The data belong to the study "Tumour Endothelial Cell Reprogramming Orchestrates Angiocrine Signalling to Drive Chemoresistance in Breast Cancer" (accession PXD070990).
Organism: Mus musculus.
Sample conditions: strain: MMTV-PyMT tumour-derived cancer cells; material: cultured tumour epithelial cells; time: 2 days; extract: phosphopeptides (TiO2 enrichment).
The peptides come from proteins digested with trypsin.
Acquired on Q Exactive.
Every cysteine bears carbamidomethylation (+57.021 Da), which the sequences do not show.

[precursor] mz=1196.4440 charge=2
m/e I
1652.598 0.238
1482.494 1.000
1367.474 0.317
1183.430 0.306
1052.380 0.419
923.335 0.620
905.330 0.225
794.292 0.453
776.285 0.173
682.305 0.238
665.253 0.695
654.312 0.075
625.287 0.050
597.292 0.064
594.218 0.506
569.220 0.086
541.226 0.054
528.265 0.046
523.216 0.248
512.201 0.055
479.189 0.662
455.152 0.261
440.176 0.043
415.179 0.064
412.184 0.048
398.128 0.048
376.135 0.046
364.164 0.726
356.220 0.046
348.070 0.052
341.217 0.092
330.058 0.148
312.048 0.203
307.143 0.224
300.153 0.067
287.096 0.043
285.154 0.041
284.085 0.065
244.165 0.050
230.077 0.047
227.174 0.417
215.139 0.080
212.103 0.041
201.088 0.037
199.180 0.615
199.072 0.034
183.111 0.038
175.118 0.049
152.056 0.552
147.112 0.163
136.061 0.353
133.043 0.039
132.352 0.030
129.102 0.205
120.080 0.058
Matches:
1. ILEGDNGLDS[Phospho]DMEEEADDGCK | 99%
Chemical formula: C90H143N24O46PS2 | Theoretical neutral mass: 2390.8767 Da | Precursor error: -1.4 ppm | Matched intensity: 75% | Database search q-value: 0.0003 | Protein: Caspase activity and apoptosis inhibitor 1 (Caap1, Q8VDY9) | Observed mass: 2390.873 Da
Ion assignments: 129.102 = y1-H2O, 133.043 = imm C(cam), 147.112 = y1, 199.180 = a2, 201.088 = int(EA), 227.174 = b2, 230.077 = int(DN), 285.154 = int(NGL), 287.096 = int(GDN), 300.153 = int(LEG), 307.143 = y2, 356.220 = b3, 364.164 = y3, 415.179 = int(LEGD), 479.189 = y4, 528.265 = b5, 594.218 = y5, 625.287 = b6-NH3, 665.253 = y6, 682.305 = b7-NH3, 776.285 = y7-H2O, 794.292 = y7, 905.330 = y8-H2O, 923.335 = y8, 1052.380 = y9, 1183.430 = y10, 1367.474 = y12-H3PO4, 1482.494 = y13-H3PO4, 1652.598 = y15-H3PO4